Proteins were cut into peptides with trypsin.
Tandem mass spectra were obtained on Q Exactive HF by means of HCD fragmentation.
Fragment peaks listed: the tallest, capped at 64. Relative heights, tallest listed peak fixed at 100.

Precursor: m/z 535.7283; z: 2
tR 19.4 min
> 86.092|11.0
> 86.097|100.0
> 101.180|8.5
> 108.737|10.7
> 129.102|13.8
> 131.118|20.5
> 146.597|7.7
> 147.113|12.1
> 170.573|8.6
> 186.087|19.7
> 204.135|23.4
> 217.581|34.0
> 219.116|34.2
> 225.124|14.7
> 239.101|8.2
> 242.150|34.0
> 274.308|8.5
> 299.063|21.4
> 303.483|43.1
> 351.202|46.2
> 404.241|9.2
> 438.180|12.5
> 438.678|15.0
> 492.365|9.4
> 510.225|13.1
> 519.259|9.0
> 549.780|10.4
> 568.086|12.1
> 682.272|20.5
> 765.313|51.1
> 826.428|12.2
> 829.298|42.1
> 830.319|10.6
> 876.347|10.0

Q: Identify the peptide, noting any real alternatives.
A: {"IQM[+15.9949]GDEM[+15.9949]SK": "99%"}

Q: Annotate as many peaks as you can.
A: Imm-L/I (86.097), y1-H2O (129.102), y1 (147.113), b2-NH3 (225.124), b2 (242.150), y4 (510.225), y6 (682.272), y7-CH4SO (765.313), y7 (829.298)

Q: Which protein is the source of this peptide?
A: Coactosin-like protein (CG6891, Q8MQZ6), residues 189 to 197 (other genes whose proteins hold it: 2).